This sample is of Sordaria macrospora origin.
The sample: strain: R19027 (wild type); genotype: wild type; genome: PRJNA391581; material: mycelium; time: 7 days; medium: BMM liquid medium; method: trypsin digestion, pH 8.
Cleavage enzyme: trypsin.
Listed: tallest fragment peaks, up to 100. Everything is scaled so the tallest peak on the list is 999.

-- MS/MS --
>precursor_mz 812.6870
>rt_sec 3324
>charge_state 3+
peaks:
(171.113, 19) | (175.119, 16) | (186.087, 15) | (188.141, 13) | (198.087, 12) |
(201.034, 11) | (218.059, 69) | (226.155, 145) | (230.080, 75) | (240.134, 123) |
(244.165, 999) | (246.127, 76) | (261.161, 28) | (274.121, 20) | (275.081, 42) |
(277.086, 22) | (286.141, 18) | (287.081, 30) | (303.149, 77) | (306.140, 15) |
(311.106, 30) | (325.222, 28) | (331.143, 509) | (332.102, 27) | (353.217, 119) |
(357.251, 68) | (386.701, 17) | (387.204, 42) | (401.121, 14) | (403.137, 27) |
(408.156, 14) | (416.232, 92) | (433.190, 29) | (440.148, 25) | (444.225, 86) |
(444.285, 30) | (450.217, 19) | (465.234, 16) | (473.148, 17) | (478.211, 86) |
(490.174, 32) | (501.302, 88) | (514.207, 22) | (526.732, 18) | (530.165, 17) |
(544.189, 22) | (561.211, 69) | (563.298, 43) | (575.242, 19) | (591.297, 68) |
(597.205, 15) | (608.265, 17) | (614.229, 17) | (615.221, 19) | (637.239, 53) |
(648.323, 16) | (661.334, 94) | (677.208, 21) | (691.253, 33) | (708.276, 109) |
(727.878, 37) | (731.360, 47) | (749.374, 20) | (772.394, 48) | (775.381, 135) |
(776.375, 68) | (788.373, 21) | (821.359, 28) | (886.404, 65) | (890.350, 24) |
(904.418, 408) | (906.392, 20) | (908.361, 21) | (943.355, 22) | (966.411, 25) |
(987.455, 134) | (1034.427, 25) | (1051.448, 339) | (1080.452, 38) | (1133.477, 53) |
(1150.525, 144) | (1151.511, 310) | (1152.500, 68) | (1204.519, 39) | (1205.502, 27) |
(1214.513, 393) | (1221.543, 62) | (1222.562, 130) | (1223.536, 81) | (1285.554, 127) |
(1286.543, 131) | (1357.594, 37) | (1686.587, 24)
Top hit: IGC(cam)IFGTGC(cam)NAAYM(ox)ENC(cam)GSIPK
Conf.: 99%
Molecular formula: C101H158N28O34S4
Calculated monoisotopic mass: 2435.0378 Da
Share of listed intensity explained: 73%
Cleavages seen: 18 of 21
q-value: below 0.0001
Species: Sordaria macrospora
Order taken from the database: I1-G2, G8-C9, P21-K22
Peak identities: 171.11 is b2, 186.09 is int. NA, 218.06 is int. GC(cam), 226.16 is y2-H2O, 244.17 is y2, 246.13 is int. C(cam)I-CO, 261.16 is int. IF, 274.12 is int. C(cam)I, 275.08 is int. C(cam)N, 277.09 is int. M(ox)E, 303.15 is a3, 311.11 is int. YM(ox), 331.14 is b3, 332.10 is int. GC(cam)N, 357.25 is y3, 403.14 is int. GC(cam)NA, 416.23 is a4, 440.15 is int. YM(ox)E, 444.23 is b4, 444.29 is y4, 478.21 is int. GC(cam)IF, 501.30 is y5, 563.30 is a5, 591.30 is b5, 648.32 is b6, 661.33 is y6, 731.36 is b7-H2O, 749.37 is b7, 775.38 is y7, 788.37 is b8-H2O, 886.40 is y8-H2O, 904.42 is y8, 966.41 is b9, 987.46 is y9-CH4SO, 1034.43 is y9-NH3, 1051.45 is y9, 1080.45 is b10, 1133.48 is y20²⁺, 1150.53 is y10-CH4SO, 1151.51 is b11, 1204.52 is b12-H2O, 1205.50 is b12-NH3, 1214.51 is y10, 1285.55 is y11